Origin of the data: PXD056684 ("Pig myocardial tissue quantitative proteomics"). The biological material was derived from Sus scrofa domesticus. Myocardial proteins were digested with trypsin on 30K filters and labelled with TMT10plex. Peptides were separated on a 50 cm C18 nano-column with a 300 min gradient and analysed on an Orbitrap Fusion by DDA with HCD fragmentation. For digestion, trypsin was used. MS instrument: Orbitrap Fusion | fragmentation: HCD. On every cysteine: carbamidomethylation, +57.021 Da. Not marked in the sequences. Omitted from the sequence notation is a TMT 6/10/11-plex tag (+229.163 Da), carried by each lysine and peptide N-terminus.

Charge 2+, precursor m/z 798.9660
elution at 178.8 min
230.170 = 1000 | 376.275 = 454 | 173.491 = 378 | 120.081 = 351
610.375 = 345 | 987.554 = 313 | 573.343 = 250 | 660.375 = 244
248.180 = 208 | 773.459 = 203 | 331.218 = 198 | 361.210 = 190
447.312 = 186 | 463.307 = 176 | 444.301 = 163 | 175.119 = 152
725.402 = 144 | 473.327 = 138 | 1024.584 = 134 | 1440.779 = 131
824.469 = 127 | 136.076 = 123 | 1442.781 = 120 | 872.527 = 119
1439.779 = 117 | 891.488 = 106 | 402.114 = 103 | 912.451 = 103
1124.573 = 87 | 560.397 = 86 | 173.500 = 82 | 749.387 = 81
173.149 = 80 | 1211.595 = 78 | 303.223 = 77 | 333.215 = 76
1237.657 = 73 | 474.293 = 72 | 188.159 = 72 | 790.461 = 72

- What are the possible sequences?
  * TLESLVDFSK - 99%

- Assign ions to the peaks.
  120.081 → Imm-F
230.170 → cleaved tag
303.223 → a1+
331.218 → b1+
376.275 → y1+
444.301 → b2+
463.307 → y2+
573.343 → b3+
610.375 → y3+
660.375 → b4+
725.402 → y4+
773.459 → b5+
824.469 → y5+
872.527 → b6+
987.554 → b7+
1024.584 → y7+